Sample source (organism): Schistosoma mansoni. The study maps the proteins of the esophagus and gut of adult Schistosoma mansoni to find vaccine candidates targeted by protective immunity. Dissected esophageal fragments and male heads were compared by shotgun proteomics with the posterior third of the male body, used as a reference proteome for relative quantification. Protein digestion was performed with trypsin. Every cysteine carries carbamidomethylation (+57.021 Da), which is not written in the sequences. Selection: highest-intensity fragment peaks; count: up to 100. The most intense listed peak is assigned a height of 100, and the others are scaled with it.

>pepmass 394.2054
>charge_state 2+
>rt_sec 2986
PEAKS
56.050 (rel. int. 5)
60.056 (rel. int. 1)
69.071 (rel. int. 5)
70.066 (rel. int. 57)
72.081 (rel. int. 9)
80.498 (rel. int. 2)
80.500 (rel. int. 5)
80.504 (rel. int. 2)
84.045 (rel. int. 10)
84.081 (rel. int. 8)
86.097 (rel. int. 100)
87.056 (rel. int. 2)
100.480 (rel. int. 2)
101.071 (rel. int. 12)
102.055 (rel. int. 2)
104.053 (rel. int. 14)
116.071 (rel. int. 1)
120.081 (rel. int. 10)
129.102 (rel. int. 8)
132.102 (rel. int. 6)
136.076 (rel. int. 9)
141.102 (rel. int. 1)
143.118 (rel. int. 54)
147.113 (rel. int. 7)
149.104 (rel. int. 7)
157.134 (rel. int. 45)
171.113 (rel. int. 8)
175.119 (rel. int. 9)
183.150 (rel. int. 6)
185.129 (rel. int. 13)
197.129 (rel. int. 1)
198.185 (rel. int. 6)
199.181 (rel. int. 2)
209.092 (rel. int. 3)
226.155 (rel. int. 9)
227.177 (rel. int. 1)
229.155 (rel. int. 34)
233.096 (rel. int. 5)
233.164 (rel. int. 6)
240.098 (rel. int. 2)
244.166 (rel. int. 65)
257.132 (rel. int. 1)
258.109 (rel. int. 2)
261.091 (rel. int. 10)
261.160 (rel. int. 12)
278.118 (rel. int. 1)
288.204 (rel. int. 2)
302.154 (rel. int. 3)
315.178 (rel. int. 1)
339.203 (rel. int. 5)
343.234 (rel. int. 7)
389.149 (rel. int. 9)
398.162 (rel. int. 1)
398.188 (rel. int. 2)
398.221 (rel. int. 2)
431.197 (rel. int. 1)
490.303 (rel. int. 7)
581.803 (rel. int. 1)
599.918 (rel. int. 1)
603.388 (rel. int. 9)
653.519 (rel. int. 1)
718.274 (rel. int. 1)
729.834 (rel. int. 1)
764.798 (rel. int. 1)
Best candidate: GIMEQPI
Probability: 0.98
Formula: C34H58N8O11S
Explained intensity: 52%
Bonds covered: 5 of 6
Organism: Schistosoma mansoni
Neutral mass: 786.396 Da
Residues whose order the peaks leave open: G1-I2
Peak assignments:
86.097,immonium L/I
70.066,immonium P
143.118,a(2)
229.155,y(2)
104.053,immonium M
101.071,immonium Q
261.091,internal ME
84.045,immonium E-H2O
389.149,internal MEQ
171.113,b(2)
132.102,y(1)
339.203,y(3)-H2O
233.096,internal ME-CO
302.154,b(3)
258.109,internal EQ
240.098,internal EQ-H2O
102.055,immonium E
431.197,b(4)